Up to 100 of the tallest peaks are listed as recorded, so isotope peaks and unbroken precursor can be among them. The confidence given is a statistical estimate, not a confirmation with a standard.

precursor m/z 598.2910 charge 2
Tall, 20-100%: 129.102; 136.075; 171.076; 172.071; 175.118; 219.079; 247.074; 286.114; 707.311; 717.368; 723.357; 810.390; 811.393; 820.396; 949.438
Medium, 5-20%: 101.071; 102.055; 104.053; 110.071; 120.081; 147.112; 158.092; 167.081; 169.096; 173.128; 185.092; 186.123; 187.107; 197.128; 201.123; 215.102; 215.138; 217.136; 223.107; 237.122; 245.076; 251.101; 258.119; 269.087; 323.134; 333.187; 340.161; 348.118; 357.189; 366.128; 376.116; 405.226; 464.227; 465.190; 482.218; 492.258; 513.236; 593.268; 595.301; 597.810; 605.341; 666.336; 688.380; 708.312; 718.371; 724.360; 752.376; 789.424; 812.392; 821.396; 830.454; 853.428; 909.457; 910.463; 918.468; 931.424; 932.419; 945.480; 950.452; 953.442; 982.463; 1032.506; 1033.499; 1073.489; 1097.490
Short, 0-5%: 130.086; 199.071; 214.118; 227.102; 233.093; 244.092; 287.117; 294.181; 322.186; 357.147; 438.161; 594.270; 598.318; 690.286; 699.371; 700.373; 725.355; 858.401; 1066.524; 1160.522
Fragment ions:
mz,ion
175.118,y1
405.226,y3
717.368,y6
830.454,y7
945.480,y8
1032.506,y9
251.101,b2
366.128,b3
158.092,y1-17
233.093,b2-18
348.118,b3-18
223.107,a2
104.053,imm(M)
136.075,imm(Y)
718.371,y6 isotope
Peptide call: YSDIPNTVMR
Probability correct: 98%
Other contenders: -
Elemental formula: C51H82N14O17S
Calculated monoisotopic mass: 1194.5703 Da
Mass error: -2.4 ppm
Matched intensity: 18%
Backbone bonds with an ion: 6 of 9
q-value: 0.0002
Neutral mass: 1194.567 Da
Apparently also in the isolation window: GNNVSGALC(+57.02)FR, charge 2, m/z 597.79; its peaks: b2 172.071, b3 286.114, y2 322.186, y3 482.218, y4 595.301, y5 666.336, y6 723.357, y7 810.390, y8 909.457

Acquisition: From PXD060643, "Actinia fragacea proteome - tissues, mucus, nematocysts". The sample was sourced from Actinia fragacea. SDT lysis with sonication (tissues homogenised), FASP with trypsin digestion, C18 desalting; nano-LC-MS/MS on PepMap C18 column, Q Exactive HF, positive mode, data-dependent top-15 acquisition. The peptides result from digestion with trypsin. Acquired on Q Exactive HF.